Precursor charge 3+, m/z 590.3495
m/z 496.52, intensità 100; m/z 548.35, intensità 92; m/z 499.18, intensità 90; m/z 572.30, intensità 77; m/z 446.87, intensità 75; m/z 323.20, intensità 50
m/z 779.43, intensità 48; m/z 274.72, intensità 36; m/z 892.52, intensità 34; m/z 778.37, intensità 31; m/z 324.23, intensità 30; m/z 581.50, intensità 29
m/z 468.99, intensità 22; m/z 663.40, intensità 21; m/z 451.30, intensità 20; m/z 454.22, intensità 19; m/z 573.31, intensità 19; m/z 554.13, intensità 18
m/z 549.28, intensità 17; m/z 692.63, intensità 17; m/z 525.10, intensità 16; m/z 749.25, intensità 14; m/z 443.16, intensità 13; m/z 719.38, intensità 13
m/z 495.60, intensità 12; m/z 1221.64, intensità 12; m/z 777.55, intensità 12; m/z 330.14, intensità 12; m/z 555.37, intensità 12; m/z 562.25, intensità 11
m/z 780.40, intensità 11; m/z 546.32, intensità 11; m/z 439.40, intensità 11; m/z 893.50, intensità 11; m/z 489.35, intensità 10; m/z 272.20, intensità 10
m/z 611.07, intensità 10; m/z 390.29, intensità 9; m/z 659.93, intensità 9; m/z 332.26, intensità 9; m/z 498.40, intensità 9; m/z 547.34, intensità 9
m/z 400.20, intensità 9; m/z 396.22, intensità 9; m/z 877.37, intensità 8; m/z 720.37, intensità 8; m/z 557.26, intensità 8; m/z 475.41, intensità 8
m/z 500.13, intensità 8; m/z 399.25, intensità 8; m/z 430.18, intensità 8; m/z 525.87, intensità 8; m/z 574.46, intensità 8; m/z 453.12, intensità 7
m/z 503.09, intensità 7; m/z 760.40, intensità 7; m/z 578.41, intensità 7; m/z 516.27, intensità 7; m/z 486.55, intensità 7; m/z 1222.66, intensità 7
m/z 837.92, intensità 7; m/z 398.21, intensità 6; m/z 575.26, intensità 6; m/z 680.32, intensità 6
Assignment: (+304.21)-DLFVIVDDPK(+304.21)
Confidence in the match: 0.99
Mods: a TMTpro tag on the N-terminus and a TMTpro tag on K10
Formula: C70[13C]14H135N13[15N]4O23
Calculated mass: 1768.0268 Da
Mass error: -0.1 ppm
Matched intensity: 48%
Protein match: Sorting nexin-30 (SNX30, Q5VWJ9)
Protein positions: 90-99
Species: Homo sapiens
Neutral mass: 1768.027 Da
Order not shown by the fragments: D1-F3
Interpreted peaks:
m/z 496.52, intensità 100 [b6^2]; m/z 548.35, intensità 92 [y2]; m/z 499.18, intensità 90 [unknown]; m/z 572.30, intensità 77 [unknown]; m/z 446.87, intensità 75 [b5^2]; m/z 323.20, intensità 50 [unknown]
m/z 779.43, intensità 48 [b4]; m/z 274.72, intensità 36 [y2^2]; m/z 892.52, intensità 34 [b5]; m/z 778.37, intensità 31 [y4]; m/z 324.23, intensità 30 [unknown]; m/z 581.50, intensità 29 [unknown]
m/z 468.99, intensità 22 [unknown]; m/z 663.40, intensità 21 [y3]; m/z 451.30, intensità 20 [y1]; m/z 454.22, intensità 19 [unknown]; m/z 573.31, intensità 19 [unknown]; m/z 554.13, intensità 18 [b7^2]
m/z 549.28, intensità 17 [y2 iso1]; m/z 692.63, intensità 17 [unknown]; m/z 525.10, intensità 16 [unknown]; m/z 749.25, intensità 14 [unknown]; m/z 443.16, intensità 13 [unknown]; m/z 719.38, intensità 13 [unknown]
m/z 495.60, intensità 12 [unknown]; m/z 1221.64, intensità 12 [b8]; m/z 777.55, intensità 12 [unknown]; m/z 330.14, intensità 12 [unknown]; m/z 555.37, intensità 12 [unknown]; m/z 562.25, intensità 11 [unknown]
m/z 780.40, intensità 11 [b4 iso1]; m/z 546.32, intensità 11 [unknown]; m/z 439.40, intensità 11 [y5^2]; m/z 893.50, intensità 11 [b5 iso1]; m/z 489.35, intensità 10 [unknown]; m/z 272.20, intensità 10 [unknown]
m/z 611.07, intensità 10 [unknown]; m/z 390.29, intensità 9 [unknown]; m/z 659.93, intensità 9 [b9^2]; m/z 332.26, intensità 9 [y3^2]; m/z 498.40, intensità 9 [unknown]; m/z 547.34, intensità 9 [unknown]
m/z 400.20, intensità 9 [unknown]; m/z 396.22, intensità 9 [unknown]; m/z 877.37, intensità 8 [y5]; m/z 720.37, intensità 8 [unknown]; m/z 557.26, intensità 8 [unknown]; m/z 475.41, intensità 8 [unknown]
m/z 500.13, intensità 8 [unknown]; m/z 399.25, intensità 8 [unknown]; m/z 430.18, intensità 8 [y5-H2O^2]; m/z 525.87, intensità 8 [unknown]; m/z 574.46, intensità 8 [unknown]; m/z 453.12, intensità 7 [unknown]
m/z 503.09, intensità 7 [unknown]; m/z 760.40, intensità 7 [y4-H2O]; m/z 578.41, intensità 7 [unknown]; m/z 516.27, intensità 7 [b2-NH3]; m/z 486.55, intensità 7 [unknown]; m/z 1222.66, intensità 7 [b8 iso1]
m/z 837.92, intensità 7 [unknown]; m/z 398.21, intensità 6 [unknown]; m/z 575.26, intensità 6 [unknown]; m/z 680.32, intensità 6 [b3]

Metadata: Taxon: Homo sapiens. Sample conditions: strain: HEK293; material: streptavidin pulldown of cell lysate; extract: biotinylated proteins (BASU proximity labelling, streptavidin enrichment); mixed conditions: ZIKV sfRNA-BoxB or control RNA motif, Zika virus or mock infection. The proteins underwent trypsin digestion. For these measurements the instrument was Q Exactive HF and fragmentation was done by CID. The fragment scans are low resolution (about ±0.5 m/z).